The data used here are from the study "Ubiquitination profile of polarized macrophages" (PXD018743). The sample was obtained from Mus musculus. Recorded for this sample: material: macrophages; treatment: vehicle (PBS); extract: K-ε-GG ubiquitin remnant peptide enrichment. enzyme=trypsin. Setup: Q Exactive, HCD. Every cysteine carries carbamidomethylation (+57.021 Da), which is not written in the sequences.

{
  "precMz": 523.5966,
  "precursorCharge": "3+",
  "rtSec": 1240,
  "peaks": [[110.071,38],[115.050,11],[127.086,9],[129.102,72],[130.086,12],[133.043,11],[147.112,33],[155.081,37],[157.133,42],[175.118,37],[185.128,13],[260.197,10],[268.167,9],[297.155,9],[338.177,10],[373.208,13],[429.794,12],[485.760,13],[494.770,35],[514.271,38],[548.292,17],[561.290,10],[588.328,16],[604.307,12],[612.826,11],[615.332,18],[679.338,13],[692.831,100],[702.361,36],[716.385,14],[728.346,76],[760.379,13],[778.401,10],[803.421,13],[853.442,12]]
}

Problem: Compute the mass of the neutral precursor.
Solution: Computed: 1567.768 Da. Method: (m/z − 1.00728) × 3.

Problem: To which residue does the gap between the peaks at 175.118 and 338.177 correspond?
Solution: Peak-to-peak difference 163.059; matches tyrosine (Y), residue mass 163.063.

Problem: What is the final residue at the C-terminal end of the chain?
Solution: Arginine, i.e. R.

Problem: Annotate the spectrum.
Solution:
* 175.118 = y1 +R
* 338.177 = y2 +Y
* 588.328 = y4 +HL
* 716.385 = y5 +Q
* 853.442 = y6 +H
* 548.292 = y7²⁺ +K[GG]
* 612.826 = y8²⁺ +E
* 692.831 = y9²⁺ +C
* 728.346 = y10²⁺ +A
* 185.128 = b2 +IA
* 604.307 = y8-NH3²⁺
* 157.133 = a2
* 110.071 = imm. H
* 133.043 = imm. C(cam)

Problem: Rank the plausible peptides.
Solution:
1. IACEK[GG]HQHLYR | 0.99

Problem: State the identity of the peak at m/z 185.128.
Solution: Peak m/z 185.128 -> b2: the first 2 residues (IA), charge 1+.

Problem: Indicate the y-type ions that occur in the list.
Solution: y1, y2, y4, y5, y6, y7, y8, y9 and y10.

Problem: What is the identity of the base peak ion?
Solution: m/z 692.831 is due to y9²⁺, that is, the last 9 residues (CEKHQHLYR), charge 2+.